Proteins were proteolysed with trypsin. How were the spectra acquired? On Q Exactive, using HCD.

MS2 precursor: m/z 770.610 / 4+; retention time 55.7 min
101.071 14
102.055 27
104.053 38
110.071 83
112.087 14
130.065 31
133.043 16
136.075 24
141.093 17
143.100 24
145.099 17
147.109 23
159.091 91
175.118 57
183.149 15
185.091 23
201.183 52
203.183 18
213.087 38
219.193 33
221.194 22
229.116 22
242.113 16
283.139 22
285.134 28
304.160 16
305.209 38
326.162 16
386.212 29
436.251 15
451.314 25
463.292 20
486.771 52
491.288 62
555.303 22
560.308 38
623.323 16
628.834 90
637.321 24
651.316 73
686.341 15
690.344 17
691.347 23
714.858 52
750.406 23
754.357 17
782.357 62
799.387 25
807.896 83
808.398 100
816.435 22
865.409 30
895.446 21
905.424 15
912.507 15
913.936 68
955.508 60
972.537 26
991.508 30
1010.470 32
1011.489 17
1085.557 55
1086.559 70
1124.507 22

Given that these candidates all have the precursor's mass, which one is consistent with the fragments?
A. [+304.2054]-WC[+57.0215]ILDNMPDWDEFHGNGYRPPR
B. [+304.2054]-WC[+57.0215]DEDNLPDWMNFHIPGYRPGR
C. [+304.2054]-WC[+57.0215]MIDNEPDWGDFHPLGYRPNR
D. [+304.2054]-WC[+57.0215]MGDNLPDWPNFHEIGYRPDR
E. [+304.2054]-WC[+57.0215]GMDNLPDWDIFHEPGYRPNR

C ([+304.2054]-WC[+57.0215]MIDNEPDWGDFHPLGYRPNR). How many b and y ions match? 3 for A, 3 for B, 17 for C, 4 for D and 4 for E.

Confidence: near certain, 99%
Fragment annotation:
175.118,y1
386.212,y3
972.537,y8
486.771,y8^2
555.303,y9^2
628.834,y10^2
686.341,y11^2
714.858,y12^2
807.896,y13^2
865.409,y14^2
913.936,y15^2
491.288,b1
651.316,b2
782.357,b3
895.446,b4
1010.470,b5
1124.507,b6
955.508,y8-NH3
799.387,y13-NH3^2
905.424,y15-NH3^2
463.292,a1
623.323,a2
754.357,a3
185.091,internal PD-CO
213.087,internal PD
229.116,internal ID
285.134,internal FH
102.055,imm(E)
104.053,imm(M)
110.071,imm(H)
112.087,imm(R-NH3)
133.043,imm(C(cam))
136.075,imm(Y)
159.091,imm(W)
305.209,tag ion
808.398,y13^2 M+1